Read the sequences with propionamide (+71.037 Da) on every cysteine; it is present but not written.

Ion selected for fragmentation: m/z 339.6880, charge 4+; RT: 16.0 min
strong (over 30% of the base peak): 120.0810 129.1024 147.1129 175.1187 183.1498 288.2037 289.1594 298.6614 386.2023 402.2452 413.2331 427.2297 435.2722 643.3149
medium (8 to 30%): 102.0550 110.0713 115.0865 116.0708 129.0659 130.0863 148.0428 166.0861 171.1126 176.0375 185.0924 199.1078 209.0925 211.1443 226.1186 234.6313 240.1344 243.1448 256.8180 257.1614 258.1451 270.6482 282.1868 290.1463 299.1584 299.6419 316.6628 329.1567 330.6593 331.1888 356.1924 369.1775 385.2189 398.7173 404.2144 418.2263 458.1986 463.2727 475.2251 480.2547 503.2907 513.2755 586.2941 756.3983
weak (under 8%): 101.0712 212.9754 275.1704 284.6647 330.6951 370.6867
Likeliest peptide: GRDEKPLGVEQK [99%]
Modifications: none
Elemental formula: C57H98N18O20
Explained intensity: 29%
Protein: Paralemmin 3 (PALM3, A0A3Q1LZW1)
Protein positions: 484-495
Order taken from the database: G1-D3, P6-L7
Fragment annotation: 147.1129 y1, 275.1704 y2, 404.2144 y3, 329.1567 b3, 458.1986 b4, 586.2941 b5, 398.7173 b7(2+), 427.2297 b8(2+), 129.1024 y1-H2O, 130.0863 y1-NH3, 257.1614 y2-H2O, 258.1451 y2-NH3, 386.2023 y3-H2O, 418.2263 b8-H2O(2+), 101.0712 imm. Q, 102.0550 imm. E

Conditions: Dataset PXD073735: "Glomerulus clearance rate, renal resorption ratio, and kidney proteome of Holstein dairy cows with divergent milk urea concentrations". The sample analysed here came from Bos taurus. Conditions of this sample: strain: German Holstein; material: kidney cortex and medulla; medium: total mixed ration, 15% crude protein. The proteins underwent trypsin digestion. The peptides were measured on Q Exactive HF.